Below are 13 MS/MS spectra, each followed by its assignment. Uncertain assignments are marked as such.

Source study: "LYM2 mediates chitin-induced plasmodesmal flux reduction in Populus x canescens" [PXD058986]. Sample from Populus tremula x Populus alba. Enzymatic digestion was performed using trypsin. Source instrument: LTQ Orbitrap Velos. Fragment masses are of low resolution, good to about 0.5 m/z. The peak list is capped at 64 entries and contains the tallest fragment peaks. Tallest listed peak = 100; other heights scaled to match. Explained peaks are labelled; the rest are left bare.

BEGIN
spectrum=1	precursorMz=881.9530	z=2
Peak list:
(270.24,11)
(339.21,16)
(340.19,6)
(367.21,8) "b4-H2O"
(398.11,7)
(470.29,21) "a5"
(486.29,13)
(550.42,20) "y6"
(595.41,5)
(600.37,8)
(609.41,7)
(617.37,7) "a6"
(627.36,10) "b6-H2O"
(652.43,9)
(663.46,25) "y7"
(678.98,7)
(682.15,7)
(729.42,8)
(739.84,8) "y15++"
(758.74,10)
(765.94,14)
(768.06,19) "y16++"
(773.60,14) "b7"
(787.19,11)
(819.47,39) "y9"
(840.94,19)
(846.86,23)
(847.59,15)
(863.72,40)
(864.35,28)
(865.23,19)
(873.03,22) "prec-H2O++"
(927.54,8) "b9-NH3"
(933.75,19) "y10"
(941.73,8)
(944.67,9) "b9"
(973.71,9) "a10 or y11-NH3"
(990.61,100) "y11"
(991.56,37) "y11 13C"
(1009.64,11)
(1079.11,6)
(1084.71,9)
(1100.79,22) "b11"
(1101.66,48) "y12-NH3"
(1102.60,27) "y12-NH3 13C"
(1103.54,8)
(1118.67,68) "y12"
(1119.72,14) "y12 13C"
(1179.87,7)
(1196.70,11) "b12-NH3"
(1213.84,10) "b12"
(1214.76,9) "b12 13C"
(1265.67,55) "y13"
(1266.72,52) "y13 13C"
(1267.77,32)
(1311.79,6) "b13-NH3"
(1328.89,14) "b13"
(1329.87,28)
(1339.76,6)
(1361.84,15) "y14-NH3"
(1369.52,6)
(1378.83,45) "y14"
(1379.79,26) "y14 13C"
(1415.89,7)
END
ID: LN[Deamidated]GVLFQGNGVIDGSGSK (strong, 85%)

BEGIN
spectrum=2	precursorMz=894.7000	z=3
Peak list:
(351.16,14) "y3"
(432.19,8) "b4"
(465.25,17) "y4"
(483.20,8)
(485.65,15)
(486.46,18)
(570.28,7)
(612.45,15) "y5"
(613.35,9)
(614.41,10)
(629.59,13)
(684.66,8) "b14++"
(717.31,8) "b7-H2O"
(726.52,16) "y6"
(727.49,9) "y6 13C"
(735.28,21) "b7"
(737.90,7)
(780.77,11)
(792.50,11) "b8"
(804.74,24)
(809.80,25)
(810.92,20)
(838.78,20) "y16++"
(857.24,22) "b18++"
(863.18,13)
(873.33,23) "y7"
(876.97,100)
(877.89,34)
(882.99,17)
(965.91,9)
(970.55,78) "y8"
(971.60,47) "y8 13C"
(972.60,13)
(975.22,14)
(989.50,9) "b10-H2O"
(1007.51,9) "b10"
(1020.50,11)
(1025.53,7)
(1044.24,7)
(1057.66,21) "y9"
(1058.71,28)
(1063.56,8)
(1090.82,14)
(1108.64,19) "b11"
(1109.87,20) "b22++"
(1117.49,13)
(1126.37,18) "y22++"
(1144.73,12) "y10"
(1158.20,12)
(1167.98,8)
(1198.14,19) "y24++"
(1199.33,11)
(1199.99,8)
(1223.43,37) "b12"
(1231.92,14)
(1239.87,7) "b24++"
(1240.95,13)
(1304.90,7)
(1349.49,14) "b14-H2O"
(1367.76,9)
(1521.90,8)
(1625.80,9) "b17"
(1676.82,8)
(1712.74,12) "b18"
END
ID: [Carbamidomethyl]-DDGSSSEGSQTDGSGNSSPFNFNFGK (weak, 60%); alternatively DD[Carbamidomethyl]GSSSEGSQTDGSGNSSPFNFNFGK (very weak, 5%); alternatively D[Carbamidomethyl]DGSSSEGSQTDGSGNSSPFNFNFGK (very weak, 5%)
Positional isomers that this scan does not fully resolve.

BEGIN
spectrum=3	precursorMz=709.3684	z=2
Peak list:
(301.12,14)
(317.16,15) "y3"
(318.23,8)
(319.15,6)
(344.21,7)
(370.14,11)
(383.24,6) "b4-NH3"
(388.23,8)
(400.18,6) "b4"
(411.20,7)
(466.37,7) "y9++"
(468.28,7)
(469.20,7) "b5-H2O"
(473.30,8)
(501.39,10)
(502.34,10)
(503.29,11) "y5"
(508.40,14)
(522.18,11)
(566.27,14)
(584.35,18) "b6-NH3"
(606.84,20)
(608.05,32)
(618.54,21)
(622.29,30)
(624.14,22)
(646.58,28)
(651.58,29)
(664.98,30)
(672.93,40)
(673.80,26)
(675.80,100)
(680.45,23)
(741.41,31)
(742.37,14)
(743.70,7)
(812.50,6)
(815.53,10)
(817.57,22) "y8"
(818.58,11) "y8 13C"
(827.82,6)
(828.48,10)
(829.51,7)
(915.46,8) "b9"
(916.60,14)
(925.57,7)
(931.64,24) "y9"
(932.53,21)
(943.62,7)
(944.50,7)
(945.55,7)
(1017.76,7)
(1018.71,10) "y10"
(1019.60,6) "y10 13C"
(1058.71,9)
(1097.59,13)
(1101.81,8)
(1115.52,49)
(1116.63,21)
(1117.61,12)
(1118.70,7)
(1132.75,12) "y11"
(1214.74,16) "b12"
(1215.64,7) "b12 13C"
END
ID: IGN[Deamidated]NSNISNSVIGK (very weak, 35%); alternatively IGNN[Deamidated]SNISNSVIGK (very weak, 25%); alternatively IGNNSNISN[Deamidated]SVIGK (very weak, 25%); alternatively IGNNSN[Deamidated]ISNSVIGK (very weak, 10%)
Positional isomers that this scan does not fully resolve.

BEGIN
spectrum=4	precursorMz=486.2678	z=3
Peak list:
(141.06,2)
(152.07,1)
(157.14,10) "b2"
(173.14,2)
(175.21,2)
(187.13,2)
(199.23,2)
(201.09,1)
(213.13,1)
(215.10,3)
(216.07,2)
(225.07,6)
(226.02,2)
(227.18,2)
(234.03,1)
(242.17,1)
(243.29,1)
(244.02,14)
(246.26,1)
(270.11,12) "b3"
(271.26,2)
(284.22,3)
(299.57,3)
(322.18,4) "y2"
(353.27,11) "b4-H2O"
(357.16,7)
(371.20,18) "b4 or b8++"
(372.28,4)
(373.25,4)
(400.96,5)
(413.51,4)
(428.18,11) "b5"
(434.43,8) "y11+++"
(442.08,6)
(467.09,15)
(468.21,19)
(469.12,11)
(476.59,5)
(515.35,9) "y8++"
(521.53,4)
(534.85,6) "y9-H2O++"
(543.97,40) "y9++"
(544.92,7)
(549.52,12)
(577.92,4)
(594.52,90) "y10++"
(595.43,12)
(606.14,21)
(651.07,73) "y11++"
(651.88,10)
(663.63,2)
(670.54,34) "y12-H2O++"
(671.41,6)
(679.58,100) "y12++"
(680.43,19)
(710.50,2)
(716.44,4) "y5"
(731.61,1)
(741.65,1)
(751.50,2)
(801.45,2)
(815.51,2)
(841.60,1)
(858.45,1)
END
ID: VGLTGLTVAE[Carbamidomethyl]HFR (weak, 40%); alternatively VGLTGLTVAEH[Carbamidomethyl]FR (very weak, 35%)
Positional isomers that this scan does not fully resolve.

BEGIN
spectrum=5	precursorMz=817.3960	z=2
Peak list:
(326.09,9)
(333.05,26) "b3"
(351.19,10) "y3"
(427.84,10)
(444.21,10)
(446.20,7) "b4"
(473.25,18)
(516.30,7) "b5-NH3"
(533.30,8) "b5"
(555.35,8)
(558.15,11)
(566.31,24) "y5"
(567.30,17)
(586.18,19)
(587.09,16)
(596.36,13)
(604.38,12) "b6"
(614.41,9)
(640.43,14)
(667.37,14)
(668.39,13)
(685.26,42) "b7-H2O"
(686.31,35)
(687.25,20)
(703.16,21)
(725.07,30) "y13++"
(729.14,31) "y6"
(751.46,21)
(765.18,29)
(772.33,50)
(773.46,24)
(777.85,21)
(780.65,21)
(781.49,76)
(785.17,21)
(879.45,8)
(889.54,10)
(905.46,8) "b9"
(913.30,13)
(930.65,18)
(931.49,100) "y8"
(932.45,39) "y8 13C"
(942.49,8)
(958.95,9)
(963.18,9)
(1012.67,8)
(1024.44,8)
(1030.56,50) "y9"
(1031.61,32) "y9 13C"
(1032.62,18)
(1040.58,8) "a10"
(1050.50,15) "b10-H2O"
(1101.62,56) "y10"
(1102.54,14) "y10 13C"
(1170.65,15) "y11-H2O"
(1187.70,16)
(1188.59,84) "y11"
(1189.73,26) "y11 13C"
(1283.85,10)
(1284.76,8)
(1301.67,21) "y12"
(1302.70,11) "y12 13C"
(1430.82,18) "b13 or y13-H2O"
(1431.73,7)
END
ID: NAFLSAVN[Deamidated]SYSQFGK (strong, 95%)

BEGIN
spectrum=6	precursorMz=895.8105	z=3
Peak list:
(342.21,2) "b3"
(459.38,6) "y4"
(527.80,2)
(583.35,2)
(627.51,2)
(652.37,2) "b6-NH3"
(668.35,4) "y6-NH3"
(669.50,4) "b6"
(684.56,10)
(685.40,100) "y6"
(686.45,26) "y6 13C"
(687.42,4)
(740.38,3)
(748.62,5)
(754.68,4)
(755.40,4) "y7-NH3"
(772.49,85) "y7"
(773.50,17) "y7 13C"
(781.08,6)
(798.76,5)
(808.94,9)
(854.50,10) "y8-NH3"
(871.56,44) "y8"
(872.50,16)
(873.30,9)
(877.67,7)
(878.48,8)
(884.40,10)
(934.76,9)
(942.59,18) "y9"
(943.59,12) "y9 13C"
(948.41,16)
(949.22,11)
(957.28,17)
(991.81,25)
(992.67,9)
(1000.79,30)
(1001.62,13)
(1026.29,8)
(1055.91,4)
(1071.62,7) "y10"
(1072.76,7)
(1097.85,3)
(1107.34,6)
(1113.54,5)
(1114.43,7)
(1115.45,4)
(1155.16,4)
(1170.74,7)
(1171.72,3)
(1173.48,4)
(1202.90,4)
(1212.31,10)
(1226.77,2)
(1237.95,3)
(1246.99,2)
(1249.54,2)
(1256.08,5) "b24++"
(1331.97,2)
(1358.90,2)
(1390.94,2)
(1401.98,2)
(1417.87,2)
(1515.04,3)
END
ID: VNKVDLFEN[Deamidated]GTIAIVEAVSPELGNR (strong, 85%)

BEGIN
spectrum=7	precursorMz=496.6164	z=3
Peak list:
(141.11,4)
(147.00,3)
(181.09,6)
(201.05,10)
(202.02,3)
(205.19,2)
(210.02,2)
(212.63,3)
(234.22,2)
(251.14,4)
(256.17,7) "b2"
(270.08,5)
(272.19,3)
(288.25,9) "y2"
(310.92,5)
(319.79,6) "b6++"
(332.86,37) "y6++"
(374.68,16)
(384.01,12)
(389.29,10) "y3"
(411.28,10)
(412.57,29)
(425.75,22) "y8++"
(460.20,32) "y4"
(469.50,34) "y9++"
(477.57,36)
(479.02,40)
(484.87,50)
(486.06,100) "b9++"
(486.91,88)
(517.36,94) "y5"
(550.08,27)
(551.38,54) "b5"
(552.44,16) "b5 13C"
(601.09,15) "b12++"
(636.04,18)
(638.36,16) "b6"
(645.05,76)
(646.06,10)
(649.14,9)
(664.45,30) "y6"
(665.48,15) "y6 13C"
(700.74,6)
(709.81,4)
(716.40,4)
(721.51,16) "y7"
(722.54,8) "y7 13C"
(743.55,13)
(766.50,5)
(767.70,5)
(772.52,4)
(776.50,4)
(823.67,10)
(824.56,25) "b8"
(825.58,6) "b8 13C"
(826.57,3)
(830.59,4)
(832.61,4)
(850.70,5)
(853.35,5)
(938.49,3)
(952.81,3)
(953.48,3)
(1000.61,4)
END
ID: VRPVVSQ[Deamidated]GFGATIR (strong, 95%)

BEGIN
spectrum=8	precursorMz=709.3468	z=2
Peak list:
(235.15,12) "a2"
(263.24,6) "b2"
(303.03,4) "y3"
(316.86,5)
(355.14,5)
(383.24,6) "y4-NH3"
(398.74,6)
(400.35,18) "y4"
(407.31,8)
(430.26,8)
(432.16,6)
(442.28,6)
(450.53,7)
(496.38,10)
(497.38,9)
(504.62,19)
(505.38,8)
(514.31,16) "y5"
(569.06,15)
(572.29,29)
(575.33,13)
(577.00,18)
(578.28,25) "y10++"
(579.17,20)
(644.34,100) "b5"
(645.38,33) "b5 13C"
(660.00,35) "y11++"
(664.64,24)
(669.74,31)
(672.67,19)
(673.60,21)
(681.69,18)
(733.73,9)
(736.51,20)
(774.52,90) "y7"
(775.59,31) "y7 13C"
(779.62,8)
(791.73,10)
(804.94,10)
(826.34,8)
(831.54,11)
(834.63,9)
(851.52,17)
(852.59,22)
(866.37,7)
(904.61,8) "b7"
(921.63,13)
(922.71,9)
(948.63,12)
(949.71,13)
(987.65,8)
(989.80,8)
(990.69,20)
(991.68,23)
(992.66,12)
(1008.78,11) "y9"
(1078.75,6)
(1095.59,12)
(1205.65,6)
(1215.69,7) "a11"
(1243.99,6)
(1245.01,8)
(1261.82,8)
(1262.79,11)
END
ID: VYFPDFINPAGR with a sodium ion in place of a proton (+21.982 Da) (unlocalised) (moderate, 80%); alternatively VYFPDFLNPAGR with a sodium ion in place of a proton (+21.982 Da) (unlocalised) (very weak, 10%)
I/L variants: identical fragment masses.

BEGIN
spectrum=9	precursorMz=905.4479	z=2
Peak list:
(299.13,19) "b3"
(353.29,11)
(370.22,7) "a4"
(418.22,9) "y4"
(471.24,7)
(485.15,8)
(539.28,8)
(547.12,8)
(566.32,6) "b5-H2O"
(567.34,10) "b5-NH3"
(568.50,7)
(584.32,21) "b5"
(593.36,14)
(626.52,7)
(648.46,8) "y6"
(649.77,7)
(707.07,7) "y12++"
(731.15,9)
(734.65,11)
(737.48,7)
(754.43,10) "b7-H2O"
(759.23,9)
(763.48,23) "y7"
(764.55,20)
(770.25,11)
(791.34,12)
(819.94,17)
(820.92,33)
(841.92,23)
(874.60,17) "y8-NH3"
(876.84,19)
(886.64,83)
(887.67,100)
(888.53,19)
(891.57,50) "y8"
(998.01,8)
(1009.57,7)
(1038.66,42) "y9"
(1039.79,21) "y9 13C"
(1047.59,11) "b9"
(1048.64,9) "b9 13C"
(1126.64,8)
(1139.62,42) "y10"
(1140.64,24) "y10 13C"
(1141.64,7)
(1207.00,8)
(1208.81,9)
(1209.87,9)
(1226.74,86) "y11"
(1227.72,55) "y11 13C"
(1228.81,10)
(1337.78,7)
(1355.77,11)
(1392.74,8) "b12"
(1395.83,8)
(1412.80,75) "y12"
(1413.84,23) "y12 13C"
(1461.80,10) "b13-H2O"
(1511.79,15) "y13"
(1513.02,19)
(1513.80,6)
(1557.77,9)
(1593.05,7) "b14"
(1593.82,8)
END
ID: LNAVE[Carbamidomethyl]STFQDTESIAK (strong, 90%)

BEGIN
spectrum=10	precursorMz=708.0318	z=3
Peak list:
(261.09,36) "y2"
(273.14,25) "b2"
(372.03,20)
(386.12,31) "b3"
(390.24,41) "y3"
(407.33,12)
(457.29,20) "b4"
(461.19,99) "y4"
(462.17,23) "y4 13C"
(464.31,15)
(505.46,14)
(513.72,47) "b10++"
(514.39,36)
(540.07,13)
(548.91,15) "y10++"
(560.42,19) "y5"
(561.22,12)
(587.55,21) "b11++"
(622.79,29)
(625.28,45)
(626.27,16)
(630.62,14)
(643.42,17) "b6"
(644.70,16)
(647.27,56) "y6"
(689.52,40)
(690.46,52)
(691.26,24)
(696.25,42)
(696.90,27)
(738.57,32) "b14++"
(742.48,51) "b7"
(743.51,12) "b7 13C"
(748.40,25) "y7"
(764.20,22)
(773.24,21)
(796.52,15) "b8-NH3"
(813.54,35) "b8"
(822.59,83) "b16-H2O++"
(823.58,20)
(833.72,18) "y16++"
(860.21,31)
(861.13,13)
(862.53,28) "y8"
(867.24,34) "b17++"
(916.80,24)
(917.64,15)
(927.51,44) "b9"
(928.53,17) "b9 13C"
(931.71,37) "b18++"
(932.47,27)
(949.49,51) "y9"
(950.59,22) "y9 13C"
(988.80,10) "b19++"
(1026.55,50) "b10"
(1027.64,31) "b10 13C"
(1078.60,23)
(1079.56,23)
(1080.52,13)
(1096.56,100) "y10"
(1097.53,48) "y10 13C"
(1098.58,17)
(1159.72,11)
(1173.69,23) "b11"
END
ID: [Carbamidomethyl]-SQIASVVANVFSNTSVAENK (weak, 45%)

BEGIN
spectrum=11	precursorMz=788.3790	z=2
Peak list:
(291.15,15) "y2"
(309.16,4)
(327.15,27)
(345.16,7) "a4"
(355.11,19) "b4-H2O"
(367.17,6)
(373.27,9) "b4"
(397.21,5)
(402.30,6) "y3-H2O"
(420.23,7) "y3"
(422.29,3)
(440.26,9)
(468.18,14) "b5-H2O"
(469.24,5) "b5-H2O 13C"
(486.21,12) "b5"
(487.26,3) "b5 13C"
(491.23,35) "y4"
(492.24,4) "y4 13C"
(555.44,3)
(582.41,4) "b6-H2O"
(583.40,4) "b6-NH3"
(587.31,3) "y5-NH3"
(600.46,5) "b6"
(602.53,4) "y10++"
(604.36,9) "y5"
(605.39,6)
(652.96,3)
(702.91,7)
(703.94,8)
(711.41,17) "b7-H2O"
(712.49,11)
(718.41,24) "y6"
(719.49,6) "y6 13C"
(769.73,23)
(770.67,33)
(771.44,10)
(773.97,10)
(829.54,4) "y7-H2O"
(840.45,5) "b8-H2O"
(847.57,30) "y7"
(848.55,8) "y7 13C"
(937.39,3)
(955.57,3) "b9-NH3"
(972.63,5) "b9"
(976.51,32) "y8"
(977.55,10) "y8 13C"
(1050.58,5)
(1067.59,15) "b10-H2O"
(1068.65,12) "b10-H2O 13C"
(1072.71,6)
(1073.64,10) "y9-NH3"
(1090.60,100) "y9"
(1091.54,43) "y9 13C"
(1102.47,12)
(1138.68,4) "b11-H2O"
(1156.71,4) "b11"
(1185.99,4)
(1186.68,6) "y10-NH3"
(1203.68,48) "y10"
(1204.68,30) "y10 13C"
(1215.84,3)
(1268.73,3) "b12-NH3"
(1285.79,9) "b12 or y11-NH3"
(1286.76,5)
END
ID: ESGVINEENIAESK[Carbamidomethyl] (very weak, 30%); alternatively ESGVINEENIAE[Carbamidomethyl]SK (very weak, 25%)
Positional isomers that this scan does not fully resolve.

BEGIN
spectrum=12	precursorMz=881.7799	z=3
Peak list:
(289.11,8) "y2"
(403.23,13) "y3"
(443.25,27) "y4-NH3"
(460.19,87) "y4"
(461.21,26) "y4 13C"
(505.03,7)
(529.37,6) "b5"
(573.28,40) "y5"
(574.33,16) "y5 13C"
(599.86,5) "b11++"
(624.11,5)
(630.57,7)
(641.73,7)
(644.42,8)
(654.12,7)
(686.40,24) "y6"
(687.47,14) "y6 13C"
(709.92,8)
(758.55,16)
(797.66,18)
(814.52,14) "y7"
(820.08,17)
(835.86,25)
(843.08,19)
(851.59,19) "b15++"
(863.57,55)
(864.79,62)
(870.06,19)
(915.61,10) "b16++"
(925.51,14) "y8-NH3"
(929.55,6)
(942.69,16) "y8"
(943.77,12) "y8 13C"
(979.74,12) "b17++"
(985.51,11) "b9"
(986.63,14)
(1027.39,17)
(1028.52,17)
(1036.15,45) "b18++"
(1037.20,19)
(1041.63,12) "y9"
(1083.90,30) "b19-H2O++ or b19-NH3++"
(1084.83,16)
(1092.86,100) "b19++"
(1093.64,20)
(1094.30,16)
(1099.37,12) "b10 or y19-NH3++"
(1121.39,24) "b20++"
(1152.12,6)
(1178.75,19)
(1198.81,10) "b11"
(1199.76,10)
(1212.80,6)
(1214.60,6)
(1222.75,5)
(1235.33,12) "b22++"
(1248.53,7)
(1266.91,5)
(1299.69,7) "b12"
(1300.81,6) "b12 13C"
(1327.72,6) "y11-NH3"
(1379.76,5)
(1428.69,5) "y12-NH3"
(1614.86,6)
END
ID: GRDTVSQQINVTC[Carbamidomethyl]E[Methyl]VQQLLGNNR (strong, 90%)

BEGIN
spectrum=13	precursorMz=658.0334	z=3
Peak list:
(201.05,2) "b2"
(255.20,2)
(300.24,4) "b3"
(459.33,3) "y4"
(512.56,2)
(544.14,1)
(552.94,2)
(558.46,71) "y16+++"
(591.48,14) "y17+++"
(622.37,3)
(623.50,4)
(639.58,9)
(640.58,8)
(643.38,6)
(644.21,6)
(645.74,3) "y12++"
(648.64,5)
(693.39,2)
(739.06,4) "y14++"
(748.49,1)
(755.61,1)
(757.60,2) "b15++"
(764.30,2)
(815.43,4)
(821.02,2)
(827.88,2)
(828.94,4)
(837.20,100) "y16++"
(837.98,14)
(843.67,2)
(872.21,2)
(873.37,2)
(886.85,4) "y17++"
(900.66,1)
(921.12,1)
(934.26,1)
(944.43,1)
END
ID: SLVPVVSKPS[Formyl]SGLSFGNIR (very weak, 15%); alternatively SLVPVVSKPSS[Formyl]GLSFGNIR (very weak, 15%)
Positional isomers that this scan does not fully resolve.